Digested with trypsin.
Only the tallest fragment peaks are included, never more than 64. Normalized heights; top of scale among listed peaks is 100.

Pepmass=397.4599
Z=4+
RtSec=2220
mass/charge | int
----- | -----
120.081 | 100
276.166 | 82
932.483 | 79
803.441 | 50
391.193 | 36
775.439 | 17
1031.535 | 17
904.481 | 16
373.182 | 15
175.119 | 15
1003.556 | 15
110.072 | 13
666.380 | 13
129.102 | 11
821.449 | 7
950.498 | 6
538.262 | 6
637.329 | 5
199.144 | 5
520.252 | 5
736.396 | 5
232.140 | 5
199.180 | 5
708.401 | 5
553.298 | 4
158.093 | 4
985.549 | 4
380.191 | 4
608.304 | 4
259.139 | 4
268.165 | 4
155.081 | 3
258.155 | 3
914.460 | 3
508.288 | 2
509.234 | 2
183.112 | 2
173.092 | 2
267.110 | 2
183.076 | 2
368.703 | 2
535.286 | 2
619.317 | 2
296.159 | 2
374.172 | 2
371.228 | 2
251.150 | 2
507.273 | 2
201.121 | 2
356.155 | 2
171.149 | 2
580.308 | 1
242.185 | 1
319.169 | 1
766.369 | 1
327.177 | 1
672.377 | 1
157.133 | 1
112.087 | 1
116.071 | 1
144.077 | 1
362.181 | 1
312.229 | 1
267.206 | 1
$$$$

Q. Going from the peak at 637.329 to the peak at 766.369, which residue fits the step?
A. Gap of 129.040 observed, consistent with residue mass 129.043 for glutamate (E).

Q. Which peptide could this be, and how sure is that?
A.
  EAIKELHEVFDTR: confident, 99%

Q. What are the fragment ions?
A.
110.072: immonium H
112.087: immonium R-NH3
120.081: immonium F
158.093: y1-NH3
173.092: a2
175.119: y1
183.076: b2-H2O
242.185: int IK
251.150: int LH
258.155: y2-H2O
259.139: y2-NH3
267.110: int HE
276.166: y2
296.159: b3-H2O
319.169: y5++
362.181: int ELH-H2O
371.228: int IKE
373.182: y3-H2O
380.191: int ELH
391.193: y3
508.288: int KELH
509.234: int ELHE
520.252: y4-H2O
538.262: y4
553.298: b5-H2O
619.317: y5-H2O
637.329: y5
666.380: b6-H2O
766.369: y6
803.441: b7-H2O
821.449: b7
932.483: b8-H2O
950.498: b8

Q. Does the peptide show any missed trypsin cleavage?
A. Missed cleavage count: 1; located after K4.

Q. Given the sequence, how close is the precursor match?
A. The error is +0.3 ppm, given a calculated m/z of 397.4598.

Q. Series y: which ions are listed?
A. y1, y2, y3, y4, y5 and y6.